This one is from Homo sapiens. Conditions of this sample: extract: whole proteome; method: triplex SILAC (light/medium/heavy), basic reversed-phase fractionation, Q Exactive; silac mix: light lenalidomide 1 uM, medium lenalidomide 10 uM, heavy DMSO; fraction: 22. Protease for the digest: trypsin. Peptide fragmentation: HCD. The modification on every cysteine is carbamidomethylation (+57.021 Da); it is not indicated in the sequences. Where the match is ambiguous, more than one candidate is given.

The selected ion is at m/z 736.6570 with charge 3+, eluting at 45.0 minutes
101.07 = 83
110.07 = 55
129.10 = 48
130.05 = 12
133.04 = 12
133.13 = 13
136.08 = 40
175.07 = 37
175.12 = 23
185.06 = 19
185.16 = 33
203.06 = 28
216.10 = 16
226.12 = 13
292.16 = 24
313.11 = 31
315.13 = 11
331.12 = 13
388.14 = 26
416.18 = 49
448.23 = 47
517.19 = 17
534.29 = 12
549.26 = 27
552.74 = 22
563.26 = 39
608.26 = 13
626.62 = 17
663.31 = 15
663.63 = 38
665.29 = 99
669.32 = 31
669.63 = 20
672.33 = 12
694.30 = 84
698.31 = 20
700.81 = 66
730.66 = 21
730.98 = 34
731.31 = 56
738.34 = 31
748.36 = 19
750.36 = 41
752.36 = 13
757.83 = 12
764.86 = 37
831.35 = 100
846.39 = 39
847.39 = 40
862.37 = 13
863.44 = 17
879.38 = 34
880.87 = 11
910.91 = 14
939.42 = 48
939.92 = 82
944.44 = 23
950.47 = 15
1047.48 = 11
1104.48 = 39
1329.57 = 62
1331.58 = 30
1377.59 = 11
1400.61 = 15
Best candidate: DSQGEYKAPQCIHMDCLR (secure)
Elemental formula: C90H142N28O31S3; Precursor error: -3.0 ppm; Share of listed intensity explained: 74%; Bond coverage: 14 of 17; Source protein: DNA polymerase epsilon catalytic subunit A (POLE, Q07864); Protein positions: 392-409; Species: Homo sapiens; Residues the ladder does not order: D1-S2, P9-Q10, C16-L17
Annotation: imm. Q 101.07, imm. H 110.07, imm. C(cam) 133.04, imm. Y 136.08, a2 175.07, y1 175.12, b2-H2O 185.06, b2 203.06, int SQ 216.10, int PQ 226.12, int YK 292.16, b3-H2O 313.11, int QGE 315.13, b3 331.12, b4 388.14, y6++ 416.18, y3 448.23, b5 517.19, y4 563.26, y9-NH3++ 608.26, y15+++ 626.62, y10++ 665.29, y5 694.30, y11++ 700.81, prec-H2O+++ 730.66, prec-NH3+++ 730.98, prec-NH3+++ isotope 731.31, b13++ 757.83, y12++ 764.86, y6 831.35, y13++ 846.39, b8 879.38, b15++ 880.87, y14++ 910.91, y15++ 939.42, y15++ isotope 939.92, y7 944.44, b10 1104.48, y10 1329.57, b12 1377.59, y11 1400.61